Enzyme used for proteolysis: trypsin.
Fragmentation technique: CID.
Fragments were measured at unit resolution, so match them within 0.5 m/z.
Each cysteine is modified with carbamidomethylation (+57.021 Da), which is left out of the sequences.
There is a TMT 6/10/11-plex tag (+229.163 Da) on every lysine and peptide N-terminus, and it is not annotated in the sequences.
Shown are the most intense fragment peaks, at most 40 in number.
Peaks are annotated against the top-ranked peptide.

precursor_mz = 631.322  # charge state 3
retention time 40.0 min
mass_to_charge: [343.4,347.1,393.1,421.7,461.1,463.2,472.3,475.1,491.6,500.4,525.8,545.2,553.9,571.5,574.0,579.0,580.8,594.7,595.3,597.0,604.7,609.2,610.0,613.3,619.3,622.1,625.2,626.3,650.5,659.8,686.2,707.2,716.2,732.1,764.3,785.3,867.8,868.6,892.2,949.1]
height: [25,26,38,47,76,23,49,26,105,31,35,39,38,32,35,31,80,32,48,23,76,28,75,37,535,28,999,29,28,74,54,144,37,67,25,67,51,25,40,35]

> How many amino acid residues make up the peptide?
17 residues.

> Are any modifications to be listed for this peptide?
Modifications to report: none.

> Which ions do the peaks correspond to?
- y4, 461.1
- y5 +L, 574.0
- y7 +GT, 732.1
- y8 +C, 892.2
- y9 +G, 949.1
- y9 2+, 475.1
- y10 2+ +T, 525.8
- b5, 686.2
- b6 +V, 785.3
- b9-H2O 2+, 491.6
- b13-H2O 2+, 707.2
- p-H2O 3+, 625.2

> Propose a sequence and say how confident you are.
ITGGQVGTGCGTLNDGR (99%)

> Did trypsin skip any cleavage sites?
No missed sites.

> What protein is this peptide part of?
Reelin (Reln, Q60841), residues 1466 to 1482.

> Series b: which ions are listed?
b5 and b6.

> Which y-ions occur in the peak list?
y4, y5, y7, y8, y9 and y10.